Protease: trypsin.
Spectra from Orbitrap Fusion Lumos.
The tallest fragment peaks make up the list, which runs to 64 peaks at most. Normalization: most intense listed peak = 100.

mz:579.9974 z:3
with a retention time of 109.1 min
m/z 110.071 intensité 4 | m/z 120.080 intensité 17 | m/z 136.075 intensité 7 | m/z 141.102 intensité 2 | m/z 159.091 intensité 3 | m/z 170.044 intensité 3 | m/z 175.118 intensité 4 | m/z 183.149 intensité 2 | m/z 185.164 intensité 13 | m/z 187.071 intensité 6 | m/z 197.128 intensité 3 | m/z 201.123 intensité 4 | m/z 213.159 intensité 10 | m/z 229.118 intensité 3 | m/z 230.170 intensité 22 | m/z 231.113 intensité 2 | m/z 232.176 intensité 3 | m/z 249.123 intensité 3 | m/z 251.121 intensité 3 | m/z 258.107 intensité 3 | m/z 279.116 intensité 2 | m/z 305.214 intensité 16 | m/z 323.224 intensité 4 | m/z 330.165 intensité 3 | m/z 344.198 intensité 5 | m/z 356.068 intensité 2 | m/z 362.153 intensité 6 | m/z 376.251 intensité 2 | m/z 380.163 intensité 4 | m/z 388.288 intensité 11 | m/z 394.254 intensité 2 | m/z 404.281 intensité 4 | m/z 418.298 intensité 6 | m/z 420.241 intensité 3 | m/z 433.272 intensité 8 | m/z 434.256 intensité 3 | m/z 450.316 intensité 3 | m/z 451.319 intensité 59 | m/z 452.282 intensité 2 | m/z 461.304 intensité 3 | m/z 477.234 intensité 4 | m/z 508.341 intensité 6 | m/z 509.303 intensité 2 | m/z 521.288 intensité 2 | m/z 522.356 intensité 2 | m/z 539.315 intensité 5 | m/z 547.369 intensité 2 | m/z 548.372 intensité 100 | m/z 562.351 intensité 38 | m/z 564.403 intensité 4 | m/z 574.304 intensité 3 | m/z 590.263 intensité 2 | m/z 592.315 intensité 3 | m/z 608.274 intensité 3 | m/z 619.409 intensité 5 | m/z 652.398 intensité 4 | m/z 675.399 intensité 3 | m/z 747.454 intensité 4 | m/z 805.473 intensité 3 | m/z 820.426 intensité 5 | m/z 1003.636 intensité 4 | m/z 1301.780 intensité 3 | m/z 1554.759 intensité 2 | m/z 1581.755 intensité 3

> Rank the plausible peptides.
IVMFTIDIGEAPK(tmtpro)
Estimated probability: 0.99

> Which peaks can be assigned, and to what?
451.32 y1 | 548.37 y2 | 619.41 y3 | 805.47 y5 | 213.16 b2 | 344.20 b3 | 592.32 b5 | 820.43 b7 | 574.30 b5-H2O | 185.16 a2 | 187.07 internal GE | 201.12 internal ID-CO | 229.12 internal ID | 231.11 internal FT-H2O | 249.12 internal FT | 251.12 internal MF-CO | 258.11 internal GEA | 279.12 internal MF | 330.17 internal TID | 362.15 internal MFT-H2O | 380.16 internal MFT | 477.23 internal FTID | 120.08 imm. F | 305.21 intact tag